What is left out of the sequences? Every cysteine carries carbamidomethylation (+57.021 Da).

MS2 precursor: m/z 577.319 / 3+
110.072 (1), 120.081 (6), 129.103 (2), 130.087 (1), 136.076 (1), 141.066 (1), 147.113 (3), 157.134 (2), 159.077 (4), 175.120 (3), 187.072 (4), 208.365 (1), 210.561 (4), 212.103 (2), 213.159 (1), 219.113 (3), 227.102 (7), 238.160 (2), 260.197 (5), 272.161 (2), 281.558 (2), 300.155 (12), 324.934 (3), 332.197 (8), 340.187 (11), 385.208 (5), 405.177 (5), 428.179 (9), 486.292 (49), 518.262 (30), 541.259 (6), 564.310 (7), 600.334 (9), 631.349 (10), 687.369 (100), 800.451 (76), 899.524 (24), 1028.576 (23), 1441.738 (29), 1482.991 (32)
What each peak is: y1 +K = 147.113; y2 +I = 260.197; y4 +PE = 486.292; y5 +N = 600.334; y6 +S = 687.369; y7 +I = 800.451; y8 +V = 899.524; y9 +E = 1028.576; b2 +DA = 187.072; b3 +L = 300.155; b5 +FA = 518.262; b6 +I = 631.349; y1-H2O = 129.103; y1-NH3 = 130.087; a2 = 159.077; a3 = 272.161; internal NP = 212.103; internal VI = 213.159; internal FA = 219.113; internal PE = 227.102; internal ALF = 332.197; internal PEI = 340.187; internal AIAE = 385.208; internal SNPE = 428.179; imm. F = 120.081
Top hit: DALFAIAEVISNPEIK
Confidence in the match: 99%
Other possibilities: -
Modifications: none; Elemental formula: C79H128N18O25; Bond coverage: 12 of 15; Source protein: Putative GCN1 (BN1205_024090, A0A0F7UX84); Position in protein: 2119-2134; Protein's organism: Toxoplasma gondii; Precursor neutral mass: 1728.935 Da

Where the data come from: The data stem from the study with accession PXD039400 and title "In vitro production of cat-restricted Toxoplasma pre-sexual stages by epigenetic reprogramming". The study's record names Homo sapiens and Toxoplasma gondii RH. Sample details: strain: RH AP2XII-1 mAID / AP2XI-2 mAID; material: infected human foreskin fibroblast cells; genotype: AP2XII-1 and AP2XI-2 conditional double knockdown (auxin-inducible degron); treatment: indole-3-acetic acid (AP2 depletion); time: 48 h; medium: DMEM with 10% fetal bovine serum. Digestion enzyme: trypsin. Data were collected on Q Exactive HF.